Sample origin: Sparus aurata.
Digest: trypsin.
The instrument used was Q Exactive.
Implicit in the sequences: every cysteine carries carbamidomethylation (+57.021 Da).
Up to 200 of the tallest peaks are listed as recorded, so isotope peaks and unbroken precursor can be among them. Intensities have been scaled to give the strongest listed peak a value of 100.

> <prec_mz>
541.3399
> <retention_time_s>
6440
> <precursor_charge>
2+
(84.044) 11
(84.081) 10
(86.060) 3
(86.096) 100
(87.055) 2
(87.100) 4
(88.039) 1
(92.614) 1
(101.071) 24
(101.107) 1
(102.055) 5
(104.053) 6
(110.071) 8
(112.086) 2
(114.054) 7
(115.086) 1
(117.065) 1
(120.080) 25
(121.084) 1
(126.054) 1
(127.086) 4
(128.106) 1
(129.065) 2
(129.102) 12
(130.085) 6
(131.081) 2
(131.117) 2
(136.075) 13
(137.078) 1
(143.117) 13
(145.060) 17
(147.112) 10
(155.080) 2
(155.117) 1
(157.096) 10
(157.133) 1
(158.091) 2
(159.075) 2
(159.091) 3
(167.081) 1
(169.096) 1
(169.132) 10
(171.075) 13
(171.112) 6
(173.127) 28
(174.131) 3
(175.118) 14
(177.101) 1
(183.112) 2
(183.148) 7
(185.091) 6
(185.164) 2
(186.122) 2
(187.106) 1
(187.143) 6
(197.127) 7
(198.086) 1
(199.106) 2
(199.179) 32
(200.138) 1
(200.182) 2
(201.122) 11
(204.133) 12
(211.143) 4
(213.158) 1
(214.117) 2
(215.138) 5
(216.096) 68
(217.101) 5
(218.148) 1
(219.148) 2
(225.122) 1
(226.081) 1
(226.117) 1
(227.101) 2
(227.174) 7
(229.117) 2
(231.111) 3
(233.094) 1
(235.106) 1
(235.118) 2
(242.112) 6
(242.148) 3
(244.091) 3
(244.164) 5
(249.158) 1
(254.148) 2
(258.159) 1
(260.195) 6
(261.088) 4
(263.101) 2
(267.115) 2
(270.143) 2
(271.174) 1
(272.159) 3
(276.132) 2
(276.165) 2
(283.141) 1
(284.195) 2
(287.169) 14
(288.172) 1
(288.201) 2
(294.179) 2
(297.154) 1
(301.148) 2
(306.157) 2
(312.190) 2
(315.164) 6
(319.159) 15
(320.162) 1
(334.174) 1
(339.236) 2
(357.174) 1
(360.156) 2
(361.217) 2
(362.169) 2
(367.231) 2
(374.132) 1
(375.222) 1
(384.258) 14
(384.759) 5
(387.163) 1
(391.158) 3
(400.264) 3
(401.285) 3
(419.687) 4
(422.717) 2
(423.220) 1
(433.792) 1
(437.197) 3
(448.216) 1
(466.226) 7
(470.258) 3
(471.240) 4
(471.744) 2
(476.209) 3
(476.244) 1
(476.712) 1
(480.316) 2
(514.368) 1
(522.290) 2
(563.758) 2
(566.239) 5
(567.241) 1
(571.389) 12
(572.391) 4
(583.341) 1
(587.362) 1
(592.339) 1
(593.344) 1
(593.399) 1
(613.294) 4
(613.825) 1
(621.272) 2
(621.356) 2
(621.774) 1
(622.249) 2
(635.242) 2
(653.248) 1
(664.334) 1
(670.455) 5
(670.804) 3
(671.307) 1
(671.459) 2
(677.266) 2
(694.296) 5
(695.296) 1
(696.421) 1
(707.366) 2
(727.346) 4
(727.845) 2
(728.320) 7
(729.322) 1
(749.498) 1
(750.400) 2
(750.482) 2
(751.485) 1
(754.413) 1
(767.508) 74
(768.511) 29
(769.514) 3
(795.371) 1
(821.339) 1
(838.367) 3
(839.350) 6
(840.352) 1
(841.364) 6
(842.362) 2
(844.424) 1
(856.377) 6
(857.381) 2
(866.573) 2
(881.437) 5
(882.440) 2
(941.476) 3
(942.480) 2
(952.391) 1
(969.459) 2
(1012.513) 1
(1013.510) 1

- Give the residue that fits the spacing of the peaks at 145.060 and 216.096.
  The gap equals 71.036 and corresponds to alanine (A), which has a residue mass of 71.037.

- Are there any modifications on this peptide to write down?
  None to report.

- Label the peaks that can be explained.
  {"175.118": "y1", "288.201": "y2", "401.285": "y3", "514.368": "y4", "571.389": "y5", "670.455": "y6", "767.508": "y7", "384.258": "y7++", "866.573": "y8", "433.792": "y8++", "145.060": "b2", "216.096": "b3", "315.164": "b4", "158.091": "y1-NH3", "271.174": "y2-NH3", "750.482": "y7-NH3", "198.086": "b3-H2O", "297.154": "b4-H2O", "117.065": "a2", "287.169": "a4", "254.148": "int. PVG", "284.195": "int. GLL", "367.231": "int. AVPV", "480.316": "int. PVGLL", "593.399": "int. PVGLLL", "86.096": "imm L/I", "112.086": "imm R-NH3", "87.100": "imm L/I isotope", "217.101": "b3 isotope", "288.172": "a4 isotope", "384.759": "y7++ isotope", "572.391": "y5 isotope", "671.459": "y6 isotope", "751.485": "y7-NH3 isotope", "768.511": "y7 isotope", "769.514": "y7 2nd isotope"}

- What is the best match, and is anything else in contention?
  #1 SGAVPVGLLLR [firm, 99%]

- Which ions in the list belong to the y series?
  y1, y2, y3, y4, y5, y6, y7 and y8.

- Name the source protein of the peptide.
  Carbamoyl-phosphate synthase [ammonia], mitochondrial (CPS1, A0A671W8B0), residues 929 to 939.

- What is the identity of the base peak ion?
  Peak at m/z 86.096, assigned imm L/I: the immonium ion of leucine or isoleucine.